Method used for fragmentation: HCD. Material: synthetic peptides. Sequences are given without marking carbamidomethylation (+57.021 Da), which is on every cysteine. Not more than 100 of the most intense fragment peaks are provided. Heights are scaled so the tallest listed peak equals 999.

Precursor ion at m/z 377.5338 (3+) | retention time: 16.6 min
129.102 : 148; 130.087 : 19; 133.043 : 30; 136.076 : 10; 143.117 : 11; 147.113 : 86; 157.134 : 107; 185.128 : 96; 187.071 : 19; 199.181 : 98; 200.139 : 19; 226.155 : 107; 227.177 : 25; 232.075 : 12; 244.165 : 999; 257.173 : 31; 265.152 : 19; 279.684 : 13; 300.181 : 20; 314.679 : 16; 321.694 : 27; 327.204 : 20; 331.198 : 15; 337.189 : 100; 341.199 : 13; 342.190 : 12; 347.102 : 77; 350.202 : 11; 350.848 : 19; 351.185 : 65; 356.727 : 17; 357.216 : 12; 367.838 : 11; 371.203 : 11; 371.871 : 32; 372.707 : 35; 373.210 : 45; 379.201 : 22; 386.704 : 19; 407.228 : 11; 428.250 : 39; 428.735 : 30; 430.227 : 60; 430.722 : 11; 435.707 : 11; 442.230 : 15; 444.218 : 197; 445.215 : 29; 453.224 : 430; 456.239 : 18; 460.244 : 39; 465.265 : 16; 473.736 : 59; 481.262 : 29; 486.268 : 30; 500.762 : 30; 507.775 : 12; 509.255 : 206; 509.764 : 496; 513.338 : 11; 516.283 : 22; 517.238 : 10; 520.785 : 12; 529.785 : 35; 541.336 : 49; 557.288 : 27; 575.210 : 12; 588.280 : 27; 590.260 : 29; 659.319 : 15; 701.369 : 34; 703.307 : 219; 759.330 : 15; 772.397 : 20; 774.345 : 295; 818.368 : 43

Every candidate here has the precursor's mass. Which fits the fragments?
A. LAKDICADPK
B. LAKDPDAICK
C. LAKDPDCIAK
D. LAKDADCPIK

The answer is A, LAKDICADPK.

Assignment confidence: 0.99
Ions assigned: 129.102 y1-H2O | 130.087 y1-NH3 | 133.043 immonium C(cam) | 147.113 y1 | 157.134 a2 | 185.128 b2 | 187.071 AD internal | 200.139 AK internal | 226.155 y2-H2O | 232.075 CA internal | 244.165 y2 | 347.102 CAD internal | 351.185 b6 2+ | 386.704 b7 2+ | 428.250 b4 | 430.227 y4 | 435.707 b8-NH3 2+ | 444.218 b8 2+ | 473.736 y8 2+ | 509.255 y9 2+ | 513.338 a5 | 541.336 b5 | 590.260 y5 | 701.369 b6 | 772.397 b7 | 818.368 y7